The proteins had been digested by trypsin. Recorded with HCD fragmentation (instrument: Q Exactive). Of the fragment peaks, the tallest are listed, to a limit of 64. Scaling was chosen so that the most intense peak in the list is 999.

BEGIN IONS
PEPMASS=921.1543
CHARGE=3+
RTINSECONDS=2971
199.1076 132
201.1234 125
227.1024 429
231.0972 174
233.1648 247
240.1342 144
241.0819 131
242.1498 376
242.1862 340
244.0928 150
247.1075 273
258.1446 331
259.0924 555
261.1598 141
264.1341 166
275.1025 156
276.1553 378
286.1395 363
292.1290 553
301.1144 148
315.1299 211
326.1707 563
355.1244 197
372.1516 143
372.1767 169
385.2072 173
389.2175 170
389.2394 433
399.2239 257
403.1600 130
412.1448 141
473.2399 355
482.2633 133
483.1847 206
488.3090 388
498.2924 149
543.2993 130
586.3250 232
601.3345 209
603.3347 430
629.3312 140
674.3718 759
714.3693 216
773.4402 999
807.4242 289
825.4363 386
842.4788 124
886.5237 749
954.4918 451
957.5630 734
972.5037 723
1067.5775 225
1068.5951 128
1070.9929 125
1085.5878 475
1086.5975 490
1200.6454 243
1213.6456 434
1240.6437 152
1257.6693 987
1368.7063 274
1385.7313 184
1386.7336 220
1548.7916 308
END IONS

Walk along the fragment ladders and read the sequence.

Neutral mass 2760.441 Da (precursor m/z 921.1543, 3+).

y series from the C-terminal end, starting value H2O + H+ (19.018):
y2 276.1553: +257.1375 = a gap (could be E + K, or R + T, in either order)
y3 389.2394: +113.0841 = L/I
y4 488.3090: +99.0696 = V
y5 603.3347: +115.0257 = D
y6 674.3718: +71.0371 = A
y7 773.4402: +99.0684 = V
y8 886.5237: +113.0835 = L/I
y9 957.5630: +71.0393 = A
y10 1086.5975: +129.0345 = E
y11 1200.6454: +114.0479 = N
y12 1257.6693: +57.0239 = G
y13 1385.7313: +128.0620 = Q
y14 1548.7916: +163.0603 = Y
Gap between the last y ion and the whole peptide (MH+): 1212.66 = a gap, left open

The b ions, taken from the N-terminus, build up from a proton (1.007):
b2 259.0924: +258.0851 = a gap consistent with E + E
b3 372.1767: +113.0843 = L/I
b? 825.4363: +453.2596 = a gap, left open
b? 972.5037: +147.0674 = F
b? 1085.5878: +113.0841 = L/I
b? 1213.6456: +128.0578 = Q

So far the sequence reads (258.0851 Da)L(453.2596 Da)FLQYQGNEALVADVL(257.1375 Da), with masses in place of the unread parts. Each L may be isoleucine.

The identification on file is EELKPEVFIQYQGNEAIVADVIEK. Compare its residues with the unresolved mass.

258.0851 = EE (calculated 258.085)
453.2596 = KPEV (calculated 453.259)
257.1375 = EK (calculated 257.138)
Its calculated mass is 2760.422 Da, and the precursor gives 2760.441.

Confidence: high, 99%
Identified fragments:
- 773.4402: y7
- 1257.6693: y12
- 674.3718: y6
- 886.5237: y8
- 957.5630: y9
- 972.5037: b8
- 326.1707: int. PEV
- 259.0924: b2
- 292.1290: int. QY
- 1086.5975: y10
- 1085.5878: b9
- 954.4918: b8-H2O
- 1213.6456: b10
- 389.2394: y3
- 603.3347: y5
- 227.1024: int. PE
- 488.3090: y4
- 825.4363: b7
- 276.1553: y2
- 242.1498: int. IQ
- 286.1395: int. VAD
- 473.2399: int. PEVF
- 242.1862: int. LK
- 258.1446: y2-H2O
- 1548.7916: y14
- 807.4242: b7-H2O
- 1368.7063: y13-NH3
- 399.2239: int. IVAD
- 233.1648: int. FI-CO
- 1200.6454: y11
- 586.3250: int. PEVFI
- 1067.5775: b9-H2O
- 1386.7336: y13 13C
- 315.1299: int. NEA
- 1385.7313: y13
- 231.0972: a2
- 385.2072: int. VADV
- 389.2175: int. FIQ
- 372.1767: b3
- 264.1341: int. QY-CO
- 1240.6437: y12-NH3
- 244.0928: int. NE
- 301.1144: int. GNE
- 372.1516: int. GNEA
- 261.1598: int. FI
- 482.2633: b4-H2O
- 199.1076: int. PE-CO
- 241.0819: b2-H2O
- 543.2993: b9++
- 1068.5951: y10-H2O